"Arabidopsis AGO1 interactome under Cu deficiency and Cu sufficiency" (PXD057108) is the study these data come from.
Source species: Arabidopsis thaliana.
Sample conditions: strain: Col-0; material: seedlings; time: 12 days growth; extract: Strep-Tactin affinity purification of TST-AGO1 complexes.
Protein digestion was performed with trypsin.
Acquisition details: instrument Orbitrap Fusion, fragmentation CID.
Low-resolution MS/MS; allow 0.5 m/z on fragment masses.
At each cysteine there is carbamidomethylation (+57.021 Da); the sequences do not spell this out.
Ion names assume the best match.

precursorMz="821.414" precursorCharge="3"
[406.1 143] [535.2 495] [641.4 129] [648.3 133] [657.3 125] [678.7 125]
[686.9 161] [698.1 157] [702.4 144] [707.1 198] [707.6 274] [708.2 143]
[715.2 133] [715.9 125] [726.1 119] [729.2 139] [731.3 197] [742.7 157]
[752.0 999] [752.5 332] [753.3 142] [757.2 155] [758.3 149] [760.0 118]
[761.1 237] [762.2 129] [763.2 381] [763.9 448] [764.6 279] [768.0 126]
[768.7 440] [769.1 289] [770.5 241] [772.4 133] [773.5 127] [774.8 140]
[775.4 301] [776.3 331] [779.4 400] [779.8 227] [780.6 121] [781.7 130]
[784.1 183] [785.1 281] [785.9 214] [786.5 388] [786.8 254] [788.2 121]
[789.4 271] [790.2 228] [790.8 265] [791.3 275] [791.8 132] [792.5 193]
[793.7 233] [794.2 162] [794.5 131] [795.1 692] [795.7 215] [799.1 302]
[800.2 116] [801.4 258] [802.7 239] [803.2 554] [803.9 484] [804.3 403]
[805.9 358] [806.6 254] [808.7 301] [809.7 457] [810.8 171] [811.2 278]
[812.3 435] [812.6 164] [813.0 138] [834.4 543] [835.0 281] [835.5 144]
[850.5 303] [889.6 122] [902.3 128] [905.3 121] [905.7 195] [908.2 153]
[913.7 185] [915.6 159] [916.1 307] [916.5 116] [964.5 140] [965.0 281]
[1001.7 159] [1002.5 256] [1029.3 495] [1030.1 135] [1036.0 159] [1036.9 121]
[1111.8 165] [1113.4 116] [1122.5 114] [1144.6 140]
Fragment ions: {"y3 +ACR": 406.1, "y4 +E": 535.2, "y5 +I": 648.3, "y6 +D": 763.2, "y7 +A": 834.4, "y8 +A": 905.3, "b15²⁺": 779.4, "b17²⁺ +AA": 850.5, "b19²⁺ +DI": 964.5, "b20²⁺ +E": 1029.3, "b22²⁺ +AC": 1144.6, "b8-H2O": 812.3}
Proposed sequence: IVESSEQGKSLLASQAADIEACR
Match probability: 0.90
Precursor neutral mass: 2461.220 Da